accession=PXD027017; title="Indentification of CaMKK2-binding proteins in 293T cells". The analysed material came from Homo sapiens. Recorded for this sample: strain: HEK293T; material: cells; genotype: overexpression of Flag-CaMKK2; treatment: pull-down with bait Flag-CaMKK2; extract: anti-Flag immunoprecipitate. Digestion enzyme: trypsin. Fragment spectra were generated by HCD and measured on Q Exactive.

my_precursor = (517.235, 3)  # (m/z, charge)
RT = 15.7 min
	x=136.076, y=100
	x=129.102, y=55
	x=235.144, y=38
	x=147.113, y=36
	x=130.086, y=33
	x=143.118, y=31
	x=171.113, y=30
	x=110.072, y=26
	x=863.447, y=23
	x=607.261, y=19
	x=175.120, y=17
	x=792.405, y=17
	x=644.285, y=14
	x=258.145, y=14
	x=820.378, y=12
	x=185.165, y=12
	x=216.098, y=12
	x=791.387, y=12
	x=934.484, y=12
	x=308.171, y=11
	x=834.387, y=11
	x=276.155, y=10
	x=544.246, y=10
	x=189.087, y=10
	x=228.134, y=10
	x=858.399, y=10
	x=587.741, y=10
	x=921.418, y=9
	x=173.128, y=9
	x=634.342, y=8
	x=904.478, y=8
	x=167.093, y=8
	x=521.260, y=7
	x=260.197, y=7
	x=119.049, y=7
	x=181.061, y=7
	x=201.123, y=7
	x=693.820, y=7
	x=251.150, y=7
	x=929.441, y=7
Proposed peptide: YVLH(cam)C(cam)QGTEEEK (moderate)
Fragment annotation:
y1	147.113
y2	276.155
y9²⁺	587.741
y10²⁺	644.285
y11²⁺	693.820
b6	858.399
y1-H2O	129.102
y1-NH3	130.086
y2-H2O	258.145
a2	235.144
LH(cam) internal	308.171
imm(H)	110.072
imm(Y)	136.076